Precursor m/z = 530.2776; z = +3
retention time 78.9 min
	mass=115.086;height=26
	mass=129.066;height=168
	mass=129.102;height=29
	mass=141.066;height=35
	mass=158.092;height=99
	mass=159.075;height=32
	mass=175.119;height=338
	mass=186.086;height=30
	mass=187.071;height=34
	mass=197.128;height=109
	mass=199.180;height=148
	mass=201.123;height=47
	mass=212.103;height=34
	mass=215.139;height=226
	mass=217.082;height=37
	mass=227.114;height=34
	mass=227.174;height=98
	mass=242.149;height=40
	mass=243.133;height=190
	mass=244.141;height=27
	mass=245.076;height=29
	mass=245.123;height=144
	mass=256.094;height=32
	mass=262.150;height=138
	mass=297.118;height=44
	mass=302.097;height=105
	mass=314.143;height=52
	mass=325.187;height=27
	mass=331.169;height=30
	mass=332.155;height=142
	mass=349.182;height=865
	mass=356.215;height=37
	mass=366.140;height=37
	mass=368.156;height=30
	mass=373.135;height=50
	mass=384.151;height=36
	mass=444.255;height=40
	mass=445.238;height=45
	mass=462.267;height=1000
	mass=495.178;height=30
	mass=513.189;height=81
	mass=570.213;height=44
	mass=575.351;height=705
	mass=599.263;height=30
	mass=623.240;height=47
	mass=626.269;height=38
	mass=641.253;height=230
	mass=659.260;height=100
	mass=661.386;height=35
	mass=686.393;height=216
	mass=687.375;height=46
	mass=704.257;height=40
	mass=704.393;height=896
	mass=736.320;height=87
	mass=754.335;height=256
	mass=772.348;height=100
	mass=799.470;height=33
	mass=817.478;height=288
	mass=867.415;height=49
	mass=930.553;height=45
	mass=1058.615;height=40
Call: GAGTDEGALIEILSSR
Estimated probability: 99%
Could also be: none found
Formula: C66H113N19O26 | Intensity explained: 88% | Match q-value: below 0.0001 | Protein match: Annexin (DPMN_055249, A0A9D4HQH4) | Residues: 102-117 | Neutral mass: 1587.811 Da | Order not fixed by the main ion series: G1-A2, T4-E6, G7-A8
Assignments: b(2) 129.066, GT-H2O internal 141.066, a(3) 158.092, GT internal 159.075, y(1) 175.119, b(3) 186.086, EG internal 187.071, LI-CO internal 199.180, LS internal 201.123, IE-CO internal 215.139, TD internal 217.082, LI internal 227.174, GAL internal 242.149, IE internal 243.133, y(2)-H2O 244.141, DE internal 245.076, y(2)-NH3 245.123, y(2) 262.150, DEG internal 302.097, y(3)-H2O 331.169, y(3)-NH3 332.155, y(3) 349.182, LIE internal 356.215, DEGA internal 373.135, b(5)-H2O 384.151, y(4)-H2O 444.255, y(4)-NH3 445.238, y(4) 462.267, b(6)-H2O 513.189, b(7)-H2O 570.213, y(5) 575.351, b(8)-H2O 641.253, b(8) 659.260, y(6)-NH3 687.375, y(6) 704.393, b(9)-H2O 754.335, b(9) 772.348, y(7)-H2O 799.470, y(7) 817.478, b(10)-H2O 867.415, y(8) 930.553, y(10) 1058.615

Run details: Sample origin: Dreissena polymorpha. Proteolytic enzyme: trypsin. MS used: Q Exactive HF.